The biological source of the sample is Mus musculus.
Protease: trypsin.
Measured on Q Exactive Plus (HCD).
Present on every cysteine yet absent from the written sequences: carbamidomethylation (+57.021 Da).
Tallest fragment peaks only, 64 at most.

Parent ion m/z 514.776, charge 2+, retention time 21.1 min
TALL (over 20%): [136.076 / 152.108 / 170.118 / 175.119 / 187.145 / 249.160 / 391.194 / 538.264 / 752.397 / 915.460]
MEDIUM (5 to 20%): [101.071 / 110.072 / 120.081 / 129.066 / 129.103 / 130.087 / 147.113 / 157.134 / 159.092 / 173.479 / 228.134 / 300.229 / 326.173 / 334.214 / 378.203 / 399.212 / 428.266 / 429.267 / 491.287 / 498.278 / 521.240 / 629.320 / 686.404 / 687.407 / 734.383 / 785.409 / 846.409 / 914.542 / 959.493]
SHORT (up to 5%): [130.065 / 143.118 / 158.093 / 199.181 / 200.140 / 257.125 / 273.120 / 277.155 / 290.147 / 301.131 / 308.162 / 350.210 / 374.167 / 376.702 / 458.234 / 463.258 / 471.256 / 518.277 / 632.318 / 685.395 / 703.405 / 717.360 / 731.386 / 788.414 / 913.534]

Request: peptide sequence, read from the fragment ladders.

The neutral mass is 1027.537 Da for the 2+ precursor at m/z 514.776.

y ladder as read from the C-terminus, with water plus a proton (19.018) as the base:
y1 175.119: +156.101 = R
y2 290.147: +115.028 = D
y3 391.194: +101.047 = T
y4 538.264: +147.070 = F
y(n) 752.397: +214.133 = tentatively L/I + T, order unknown
y(n) 915.460: +163.063 = Y
Subtracting the last y ion from MH+: 113.08 = L/I

b ladder, starting at 1.007 for a proton, read from the N-terminus:
b2 277.155: +276.148 = tentatively L/I + Y, order unknown
b(n) 491.287: +214.132 = tentatively L/I + T, order unknown

Together the steps give LY[214.132 Da]FTDR, with each open stretch written as its mass. L is written for L/I.

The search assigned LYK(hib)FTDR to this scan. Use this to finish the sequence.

214.132 = K(hib) (calculated 214.132)
Peptide mass: 1027.534 Da (calculated).

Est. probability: 0.90
Assignments: 752.397 [y5] | 136.076 [imm. Y] | 538.264 [y4] | 175.119 [y1] | 915.460 [y6] | 249.160 [a2] | 391.194 [y3] | 120.081 [imm. F] | 734.383 [y5-H2O] | 378.203 [internal YK(hib)] | 521.240 [y4-NH3] | 491.287 [b3] | 290.147 [y2] | 458.234 [y6 2+] | 376.702 [y5 2+] | 277.155 [b2] | 273.120 [y2-NH3] | 463.258 [internal K(hib)FT] | 158.093 [y1-NH3] | 374.167 [y3-NH3] | 350.210 [internal YK(hib)-CO]